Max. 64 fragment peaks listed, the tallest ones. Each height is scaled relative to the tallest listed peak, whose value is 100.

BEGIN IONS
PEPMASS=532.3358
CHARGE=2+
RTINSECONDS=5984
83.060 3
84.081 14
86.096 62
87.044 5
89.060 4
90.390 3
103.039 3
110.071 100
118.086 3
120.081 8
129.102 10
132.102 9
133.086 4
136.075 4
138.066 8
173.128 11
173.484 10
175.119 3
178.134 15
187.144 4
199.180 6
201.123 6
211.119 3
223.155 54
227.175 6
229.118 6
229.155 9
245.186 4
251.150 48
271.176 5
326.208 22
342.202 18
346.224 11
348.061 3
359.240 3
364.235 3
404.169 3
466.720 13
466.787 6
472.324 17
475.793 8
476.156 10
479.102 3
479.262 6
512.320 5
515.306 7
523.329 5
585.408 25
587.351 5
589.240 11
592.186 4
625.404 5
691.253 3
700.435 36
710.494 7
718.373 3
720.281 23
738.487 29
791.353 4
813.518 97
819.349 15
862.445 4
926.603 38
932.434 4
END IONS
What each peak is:
| m/z | ion |
|---|---|
| 86.096 | immonium L/I |
| 110.071 | immonium H |
| 132.102 | y1 |
| 199.180 | internal LL-CO |
| 201.123 | internal LD-CO |
| 223.155 | a2 |
| 227.175 | internal LL |
| 229.118 | internal LD |
| 251.150 | b2 |
| 271.176 | y2-NH3 |
| 342.202 | internal LLD |
| 346.224 | b3-H2O |
| 359.240 | y3 |
| 364.235 | b3 |
| 466.787 | b8++ |
| 472.324 | y4 |
| 479.262 | b4 |
| 523.329 | prec-H2O++ |
| 585.408 | y5 |
| 700.435 | y6 |
| 813.518 | y7 |
| 926.603 | y8 |
First choice: HLLDLLARL
ID confidence: almost certain, 99%
Modifications: none
Precursor mass error: +2.0 ppm
Intensity explained: 64%
Cleavages seen: 7 of 8
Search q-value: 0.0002
Species: Homo sapiens
Stretches of unproven order: A7-R8

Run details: Species: Homo sapiens. A protease was not used on the sample before the peptides were measured. Fragmentation by HCD; spectra measured on Orbitrap Fusion.